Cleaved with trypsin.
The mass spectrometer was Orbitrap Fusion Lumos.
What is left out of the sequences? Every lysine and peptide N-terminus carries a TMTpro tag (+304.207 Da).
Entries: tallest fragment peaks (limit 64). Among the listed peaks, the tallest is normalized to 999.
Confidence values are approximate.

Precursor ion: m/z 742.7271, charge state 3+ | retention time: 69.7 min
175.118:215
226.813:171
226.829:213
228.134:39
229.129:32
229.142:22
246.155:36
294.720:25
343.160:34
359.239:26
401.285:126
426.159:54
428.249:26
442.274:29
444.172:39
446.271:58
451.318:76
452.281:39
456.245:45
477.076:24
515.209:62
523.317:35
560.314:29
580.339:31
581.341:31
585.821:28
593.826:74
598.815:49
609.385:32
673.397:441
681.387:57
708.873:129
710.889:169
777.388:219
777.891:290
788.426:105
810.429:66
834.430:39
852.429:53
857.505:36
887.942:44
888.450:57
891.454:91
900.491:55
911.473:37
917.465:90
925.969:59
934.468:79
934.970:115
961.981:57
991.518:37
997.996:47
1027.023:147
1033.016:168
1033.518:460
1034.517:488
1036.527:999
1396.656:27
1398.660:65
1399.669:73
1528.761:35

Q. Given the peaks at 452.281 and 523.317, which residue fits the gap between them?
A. The separation is 71.036, consistent with alanine (A) at residue mass 71.037.

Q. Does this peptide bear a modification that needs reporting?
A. No reportable modification.

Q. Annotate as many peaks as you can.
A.
m/z 175.118: y(1)
m/z 229.129: y(2)-NH3
m/z 246.155: y(2)
m/z 343.160: internal DLN
m/z 359.239: y(3)
m/z 428.249: internal LNSL
m/z 446.271: y(4)
m/z 452.281: b(1)
m/z 523.317: b(2)
m/z 560.314: y(5)
m/z 580.339: b(3)
m/z 593.826: y(10)++
m/z 598.815: b(8)++
m/z 673.397: y(6)
m/z 681.387: b(4)
m/z 708.873: y(12)++
m/z 777.388: b(11)++
m/z 777.891: b(11)++ isotope
m/z 788.426: y(7)
m/z 810.429: b(5)
m/z 852.429: y(15)++
m/z 887.942: y(16)++
m/z 888.450: y(16)++ isotope
m/z 911.473: b(6)
m/z 917.465: y(8)
m/z 934.468: b(14)++
m/z 934.970: b(14)++ isotope
m/z 1528.761: y(13)-NH3

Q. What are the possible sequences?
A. FAGTETERLEDLNSLAR
Confidence: high